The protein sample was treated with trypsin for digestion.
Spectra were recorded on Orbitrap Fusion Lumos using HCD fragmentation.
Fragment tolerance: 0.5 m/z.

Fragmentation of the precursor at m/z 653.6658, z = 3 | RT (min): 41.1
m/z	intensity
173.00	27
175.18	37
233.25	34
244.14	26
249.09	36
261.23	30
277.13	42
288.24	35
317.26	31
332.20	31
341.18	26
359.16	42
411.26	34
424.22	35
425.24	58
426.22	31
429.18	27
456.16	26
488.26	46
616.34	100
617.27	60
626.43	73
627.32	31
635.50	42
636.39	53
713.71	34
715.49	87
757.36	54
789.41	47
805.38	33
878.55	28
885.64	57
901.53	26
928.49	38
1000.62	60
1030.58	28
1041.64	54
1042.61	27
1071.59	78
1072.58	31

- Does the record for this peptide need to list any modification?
  No, nothing to report.

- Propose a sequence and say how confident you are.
  DGEATPAFVADGLVQEAIR
Assignment confidence: 99%

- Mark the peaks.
  175.18 y1; 288.24 y2; 359.16 y3; 488.26 y4; 616.34 y5; 715.49 y6; 885.64 y8; 1000.62 y9; 1071.59 y10; 173.00 b2; 789.41 b8; 341.18 y3-H2O; 456.16 b5-H2O; 1072.58 y10 iso1

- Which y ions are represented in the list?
  y1, y2, y3, y4, y5, y6, y8, y9 and y10.

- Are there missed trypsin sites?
  Missed sites: 0.